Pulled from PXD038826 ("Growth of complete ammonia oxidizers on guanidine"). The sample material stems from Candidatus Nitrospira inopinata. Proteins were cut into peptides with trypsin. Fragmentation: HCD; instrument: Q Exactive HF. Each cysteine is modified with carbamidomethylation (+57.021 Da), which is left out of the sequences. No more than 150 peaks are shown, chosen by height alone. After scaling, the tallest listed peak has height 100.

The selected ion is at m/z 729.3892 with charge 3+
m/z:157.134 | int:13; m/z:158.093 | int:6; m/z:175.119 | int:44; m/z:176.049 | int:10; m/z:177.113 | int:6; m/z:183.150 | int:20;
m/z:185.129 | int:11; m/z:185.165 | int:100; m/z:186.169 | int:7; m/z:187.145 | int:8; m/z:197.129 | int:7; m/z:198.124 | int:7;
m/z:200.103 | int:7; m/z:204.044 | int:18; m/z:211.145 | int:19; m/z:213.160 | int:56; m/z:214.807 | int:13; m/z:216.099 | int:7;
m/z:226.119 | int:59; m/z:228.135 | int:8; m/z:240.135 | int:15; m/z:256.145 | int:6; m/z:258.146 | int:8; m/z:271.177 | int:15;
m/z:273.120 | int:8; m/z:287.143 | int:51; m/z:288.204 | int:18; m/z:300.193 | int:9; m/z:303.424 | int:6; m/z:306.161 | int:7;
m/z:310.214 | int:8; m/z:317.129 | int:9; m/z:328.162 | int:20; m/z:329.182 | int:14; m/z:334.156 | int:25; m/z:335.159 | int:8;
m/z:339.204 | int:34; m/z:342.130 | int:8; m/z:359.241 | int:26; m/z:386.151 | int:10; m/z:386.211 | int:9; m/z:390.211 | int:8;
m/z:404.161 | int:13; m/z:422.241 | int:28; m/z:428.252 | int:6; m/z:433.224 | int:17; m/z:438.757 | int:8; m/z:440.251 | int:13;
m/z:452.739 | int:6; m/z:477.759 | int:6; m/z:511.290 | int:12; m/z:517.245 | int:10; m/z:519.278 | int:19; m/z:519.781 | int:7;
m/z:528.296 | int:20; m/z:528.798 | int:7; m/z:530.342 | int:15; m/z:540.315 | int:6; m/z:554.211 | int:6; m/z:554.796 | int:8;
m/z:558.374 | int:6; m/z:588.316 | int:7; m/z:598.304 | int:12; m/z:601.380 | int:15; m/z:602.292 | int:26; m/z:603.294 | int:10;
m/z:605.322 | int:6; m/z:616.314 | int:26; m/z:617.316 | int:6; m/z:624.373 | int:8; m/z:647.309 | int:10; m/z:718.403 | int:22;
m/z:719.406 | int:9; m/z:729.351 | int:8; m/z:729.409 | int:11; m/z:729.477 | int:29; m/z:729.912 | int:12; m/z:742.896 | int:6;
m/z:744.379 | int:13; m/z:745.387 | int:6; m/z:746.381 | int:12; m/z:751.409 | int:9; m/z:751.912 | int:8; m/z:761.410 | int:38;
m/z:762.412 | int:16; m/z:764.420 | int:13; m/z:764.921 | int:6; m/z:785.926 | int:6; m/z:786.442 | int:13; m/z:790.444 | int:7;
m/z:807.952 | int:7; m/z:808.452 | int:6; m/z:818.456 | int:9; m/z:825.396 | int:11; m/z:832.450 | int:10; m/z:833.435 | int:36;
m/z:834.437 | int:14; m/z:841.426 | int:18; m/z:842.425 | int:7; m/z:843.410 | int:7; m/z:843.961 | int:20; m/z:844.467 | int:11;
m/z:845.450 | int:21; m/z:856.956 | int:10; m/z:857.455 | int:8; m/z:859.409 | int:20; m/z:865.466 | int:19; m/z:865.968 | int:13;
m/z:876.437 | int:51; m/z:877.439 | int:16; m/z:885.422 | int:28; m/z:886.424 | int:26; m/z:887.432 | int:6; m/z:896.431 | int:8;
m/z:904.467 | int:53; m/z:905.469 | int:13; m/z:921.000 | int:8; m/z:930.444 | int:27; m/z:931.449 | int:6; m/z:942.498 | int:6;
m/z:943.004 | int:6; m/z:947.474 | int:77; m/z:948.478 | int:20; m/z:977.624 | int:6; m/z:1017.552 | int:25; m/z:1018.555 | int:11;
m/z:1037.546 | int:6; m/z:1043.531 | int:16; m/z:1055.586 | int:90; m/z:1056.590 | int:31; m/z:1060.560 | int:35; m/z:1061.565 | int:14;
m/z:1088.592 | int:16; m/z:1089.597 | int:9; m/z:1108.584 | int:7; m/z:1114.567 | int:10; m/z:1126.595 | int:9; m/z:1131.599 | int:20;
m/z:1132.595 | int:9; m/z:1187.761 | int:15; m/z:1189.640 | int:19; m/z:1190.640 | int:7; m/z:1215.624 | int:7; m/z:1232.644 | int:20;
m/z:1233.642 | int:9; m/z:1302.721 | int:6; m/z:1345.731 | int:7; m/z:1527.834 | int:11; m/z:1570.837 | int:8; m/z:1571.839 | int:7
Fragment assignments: y1 +R (175.119), y2 +L (288.204), y3 +A (359.241), y4 +K[Carbamyl] (530.342), y5 +A (601.380), y6 +C (761.410), y7 +D (876.437), y8 +A (947.474), y9 +I (1060.560), y10 +A (1131.599), y11 +T (1232.644), y12 +L (1345.731), y14 +PQ (1570.837), y14²⁺ (785.926), b2 +IV (213.160), b3 +S (300.193), b5 +GA (428.252), b7 +GM (616.314), b9 +PQ (841.426), b12 +LTA (1126.595), y1-NH3 (158.093), y2-NH3 (271.177), y6-NH3 (744.379), y7-NH3 (859.409), y8-NH3 (930.444), y9-NH3 (1043.531), y10-NH3 (1114.567), y11-NH3 (1215.624), b4-H2O (339.204), b7-H2O (598.304), b11-H2O (1037.546), b12-H2O (1108.584), a2 (185.165), a7 (588.316), internal AI-CO (157.134), internal AI (185.129), internal PQ-CO (198.124), internal SGA (216.099), internal PQ (226.119), internal SGAG (273.120), internal GAGM (317.129), internal PQLT (440.251), internal PQLTA (511.290), internal PQLTAI (624.373), a2 M+1 (186.169), b7 M+1 (617.316), y6-NH3 M+1 (745.387), y6 M+1 (762.412), b9 M+1 (842.425), y7 M+1 (877.439), y8-NH3 M+1 (931.449), y8 M+1 (948.478), y9 M+1 (1061.565), y10 M+1 (1132.595), y11 M+1 (1233.642), y14 M+1 (1571.839)
Plausible peptides:
1. IVSGAGMPQLTAIADCAK[Carbamyl]ALR, 90%
Bonds covered: 16 of 20